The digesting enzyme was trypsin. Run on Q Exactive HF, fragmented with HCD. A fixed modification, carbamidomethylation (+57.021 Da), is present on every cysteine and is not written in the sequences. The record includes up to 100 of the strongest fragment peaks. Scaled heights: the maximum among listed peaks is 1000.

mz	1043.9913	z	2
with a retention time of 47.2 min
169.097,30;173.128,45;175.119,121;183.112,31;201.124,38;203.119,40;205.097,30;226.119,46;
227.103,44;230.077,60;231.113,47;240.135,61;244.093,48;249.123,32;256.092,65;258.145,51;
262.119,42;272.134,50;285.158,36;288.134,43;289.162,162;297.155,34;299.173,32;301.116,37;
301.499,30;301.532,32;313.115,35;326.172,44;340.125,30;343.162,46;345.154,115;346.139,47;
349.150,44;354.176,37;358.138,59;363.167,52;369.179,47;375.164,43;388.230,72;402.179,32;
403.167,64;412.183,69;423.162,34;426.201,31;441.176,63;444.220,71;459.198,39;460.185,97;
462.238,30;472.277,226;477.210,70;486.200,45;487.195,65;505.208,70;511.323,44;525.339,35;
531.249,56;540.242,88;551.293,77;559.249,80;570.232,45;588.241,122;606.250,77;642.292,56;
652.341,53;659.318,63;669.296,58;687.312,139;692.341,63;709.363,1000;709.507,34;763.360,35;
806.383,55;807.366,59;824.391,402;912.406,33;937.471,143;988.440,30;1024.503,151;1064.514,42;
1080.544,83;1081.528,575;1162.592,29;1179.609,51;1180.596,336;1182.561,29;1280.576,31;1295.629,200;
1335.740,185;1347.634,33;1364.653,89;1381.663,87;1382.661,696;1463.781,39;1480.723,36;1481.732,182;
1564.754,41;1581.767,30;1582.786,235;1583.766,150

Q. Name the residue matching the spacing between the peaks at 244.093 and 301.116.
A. The separation is 57.023, consistent with glycine (G) at residue mass 57.021.

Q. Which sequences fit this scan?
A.
1. GADGGFTVSDVGSLN[+0.9840]GTYVNR: 99%

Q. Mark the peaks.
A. y1 175.12; y2 289.16; y3 388.23; y4 551.29; y5 652.34; y6 709.36; y7 824.39; y8 937.47; y9 1024.50; y10 1081.53; y11 1180.60; y12 1295.63; y13 1382.66; y14 1481.73; y15 1582.79; b3 244.09; b4 301.12; b5 358.14; b6 505.21; b7 606.25; y2-NH3 272.13; y6-NH3 692.34; y7-H2O 806.38; y7-NH3 807.37; y10-NH3 1064.51; y11-H2O 1162.59; y13-H2O 1364.65; y15-H2O 1564.75; b5-H2O 340.13; b6-H2O 487.20; b7-H2O 588.24; b8-H2O 687.31; b11-H2O 988.44; a6 477.21; int. TV-CO 173.13; int. TV-H2O 183.11; int. TV 201.12; int. GF 205.10; int. DGG 230.08; int. FT-H2O 231.11; int. GSL-H2O 240.14; int. FT 249.12; int. GSL 258.15; int. GGF 262.12; int. GGFT 363.17